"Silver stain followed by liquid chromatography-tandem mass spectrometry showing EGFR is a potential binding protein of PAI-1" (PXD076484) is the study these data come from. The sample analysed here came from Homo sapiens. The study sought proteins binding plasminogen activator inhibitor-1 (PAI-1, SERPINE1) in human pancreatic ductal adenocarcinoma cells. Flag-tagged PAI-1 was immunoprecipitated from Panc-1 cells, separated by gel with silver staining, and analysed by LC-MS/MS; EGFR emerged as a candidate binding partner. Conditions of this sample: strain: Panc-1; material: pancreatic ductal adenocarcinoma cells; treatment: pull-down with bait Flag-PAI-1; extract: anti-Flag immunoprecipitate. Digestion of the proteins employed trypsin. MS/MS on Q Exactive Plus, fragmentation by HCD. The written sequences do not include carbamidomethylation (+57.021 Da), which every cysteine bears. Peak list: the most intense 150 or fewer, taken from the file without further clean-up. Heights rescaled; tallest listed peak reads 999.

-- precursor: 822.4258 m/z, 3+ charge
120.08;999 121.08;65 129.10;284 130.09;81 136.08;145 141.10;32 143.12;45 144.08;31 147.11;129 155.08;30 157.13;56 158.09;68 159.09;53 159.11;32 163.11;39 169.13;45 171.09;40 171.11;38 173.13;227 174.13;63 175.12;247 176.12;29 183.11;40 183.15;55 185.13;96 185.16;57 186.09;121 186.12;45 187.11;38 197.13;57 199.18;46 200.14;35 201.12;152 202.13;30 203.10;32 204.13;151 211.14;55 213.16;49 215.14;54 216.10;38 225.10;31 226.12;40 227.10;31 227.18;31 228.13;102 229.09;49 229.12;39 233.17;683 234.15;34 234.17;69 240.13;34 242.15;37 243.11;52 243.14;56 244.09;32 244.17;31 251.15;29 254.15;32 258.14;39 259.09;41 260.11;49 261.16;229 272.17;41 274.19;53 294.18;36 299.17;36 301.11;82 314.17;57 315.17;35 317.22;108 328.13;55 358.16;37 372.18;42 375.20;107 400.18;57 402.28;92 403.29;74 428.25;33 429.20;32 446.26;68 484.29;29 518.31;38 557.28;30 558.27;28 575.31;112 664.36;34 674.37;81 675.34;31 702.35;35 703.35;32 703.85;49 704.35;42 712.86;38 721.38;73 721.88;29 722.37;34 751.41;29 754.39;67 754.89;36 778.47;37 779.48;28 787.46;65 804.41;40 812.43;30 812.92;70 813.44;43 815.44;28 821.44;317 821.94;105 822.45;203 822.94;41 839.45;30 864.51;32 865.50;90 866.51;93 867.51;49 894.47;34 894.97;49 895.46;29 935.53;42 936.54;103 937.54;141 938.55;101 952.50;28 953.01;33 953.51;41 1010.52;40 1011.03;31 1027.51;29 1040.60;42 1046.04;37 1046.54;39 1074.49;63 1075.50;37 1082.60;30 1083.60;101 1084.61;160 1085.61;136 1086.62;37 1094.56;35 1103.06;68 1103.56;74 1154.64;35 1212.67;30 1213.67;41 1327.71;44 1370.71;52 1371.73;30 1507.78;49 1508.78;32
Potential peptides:
#1 FLNADVQGIHSENGPVLVEELGK - near certain
Backbone bonds with an ion: 14 of 22 | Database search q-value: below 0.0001 | From protein: OTU domain-containing protein 4 (OTUD4, Q01804) | Species: Homo sapiens | Precursor neutral mass: 2464.256 Da | Residues whose order the peaks leave open: F1-L2, A4-Q7, G8-I9, S11-E12, G14-V16
Annotated peaks: [(147.11, "y1"), (204.13, "y2"), (317.22, "y3"), (159.11, "y3^2"), (446.26, "y4"), (575.31, "y5"), (674.37, "y6"), (787.46, "y7"), (1040.60, "y10"), (1154.64, "y11"), (1370.71, "y13"), (1507.78, "y14"), (754.39, "y14^2"), (839.45, "y16^2"), (1046.04, "y20^2"), (1103.06, "y21^2"), (261.16, "b2"), (375.20, "b3"), (129.10, "y1-H2O"), (130.09, "y1-NH3"), (186.12, "y2-H2O"), (187.11, "y2-NH3"), (428.25, "y4-H2O"), (558.27, "y5-NH3"), (894.47, "y17-H2O^2"), (894.97, "y17-NH3^2"), (233.17, "a2"), (143.12, "internal GI-CO"), (155.08, "internal GP"), (158.09, "internal NA-CO"), (169.13, "internal PV-CO"), (171.11, "internal GI"), (185.16, "internal VL-CO"), (186.09, "internal NA"), (197.13, "internal PV"), (200.14, "internal LN-CO"), (201.12, "internal VE-CO"), (213.16, "internal VL"), (215.14, "internal EL-CO"), (216.10, "internal EN-CO"), (225.10, "internal HS"), (228.13, "internal LN"), (229.12, "internal VE"), (243.14, "internal EL"), (244.09, "internal EN"), (251.15, "internal IH"), (254.15, "internal GPV"), (259.09, "internal EE"), (299.17, "internal LNA"), (301.11, "internal NAD"), (358.16, "internal VEE"), (400.18, "internal NADV"), (120.08, "imm. F"), (121.08, "imm. F 13C"), (202.13, "internal VE-CO 13C"), (234.17, "a2 13C"), (754.89, "y14^2 13C"), (895.46, "y17-NH3^2 13C"), (1046.54, "y20^2 13C"), (1103.56, "y21^2 13C"), (1371.73, "y13 13C"), (1508.78, "y14 13C")]